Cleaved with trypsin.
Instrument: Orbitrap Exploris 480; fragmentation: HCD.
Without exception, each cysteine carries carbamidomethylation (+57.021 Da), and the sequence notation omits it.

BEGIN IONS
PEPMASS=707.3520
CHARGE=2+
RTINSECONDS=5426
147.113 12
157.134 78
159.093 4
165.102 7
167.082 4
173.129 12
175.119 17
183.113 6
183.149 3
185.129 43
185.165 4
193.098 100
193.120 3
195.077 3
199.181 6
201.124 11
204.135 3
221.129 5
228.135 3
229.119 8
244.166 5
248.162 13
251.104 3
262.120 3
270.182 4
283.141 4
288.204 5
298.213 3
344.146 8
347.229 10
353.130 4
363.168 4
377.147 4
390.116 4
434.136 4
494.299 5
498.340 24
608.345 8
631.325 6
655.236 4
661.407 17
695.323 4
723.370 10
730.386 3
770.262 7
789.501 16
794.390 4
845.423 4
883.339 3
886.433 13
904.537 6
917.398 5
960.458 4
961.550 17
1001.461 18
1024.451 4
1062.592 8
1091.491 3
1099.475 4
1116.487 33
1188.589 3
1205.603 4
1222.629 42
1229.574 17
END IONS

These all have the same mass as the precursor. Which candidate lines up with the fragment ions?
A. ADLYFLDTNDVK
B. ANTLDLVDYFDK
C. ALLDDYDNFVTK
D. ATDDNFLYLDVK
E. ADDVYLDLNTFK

Candidate C: ALLDDYDNFVTK.

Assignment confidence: near certain
Fragment annotation: 147.11 y1 | 248.16 y2 | 347.23 y3 | 494.30 y4 | 608.35 y5 | 723.37 y6 | 886.43 y7 | 1001.46 y8 | 1116.49 y9 | 1229.57 y10 | 185.13 b2 | 298.21 b3 | 157.13 a2 | 344.15 LDD internal | 377.15 DNF internal